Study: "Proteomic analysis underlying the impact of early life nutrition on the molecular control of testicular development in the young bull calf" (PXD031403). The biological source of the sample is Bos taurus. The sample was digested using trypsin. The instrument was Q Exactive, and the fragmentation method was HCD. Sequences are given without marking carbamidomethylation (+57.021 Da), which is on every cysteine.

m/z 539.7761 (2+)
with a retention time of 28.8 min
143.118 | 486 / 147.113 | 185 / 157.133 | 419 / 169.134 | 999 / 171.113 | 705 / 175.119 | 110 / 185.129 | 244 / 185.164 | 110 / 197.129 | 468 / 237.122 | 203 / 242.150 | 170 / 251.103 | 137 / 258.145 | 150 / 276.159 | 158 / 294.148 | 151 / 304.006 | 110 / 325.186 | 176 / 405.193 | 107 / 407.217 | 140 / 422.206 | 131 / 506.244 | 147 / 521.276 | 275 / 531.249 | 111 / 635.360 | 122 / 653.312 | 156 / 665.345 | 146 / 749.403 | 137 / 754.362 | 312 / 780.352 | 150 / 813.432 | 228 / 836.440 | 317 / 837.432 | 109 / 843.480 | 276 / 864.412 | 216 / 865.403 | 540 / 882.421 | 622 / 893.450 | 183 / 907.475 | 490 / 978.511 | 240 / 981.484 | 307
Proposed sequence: PVQTFTEEK [99%]
Precursor error: +3.2 ppm; Matched intensity: 44%; Protein: Tropomodulin 3 (TMOD3, A0AAA9RRS3); Residues: 104-112; Observed mass: 1077.538 Da
Peak identities:
147.113,y1+
169.134,a2+
197.129,b2+
258.145,y2-H2O+
276.159,y2+
325.186,b3+
405.193,y3+
506.244,y4+
653.312,y5+
754.362,y6+
864.412,y7-H2O+
865.403,y7-NH3+
882.421,y7+
981.484,y8+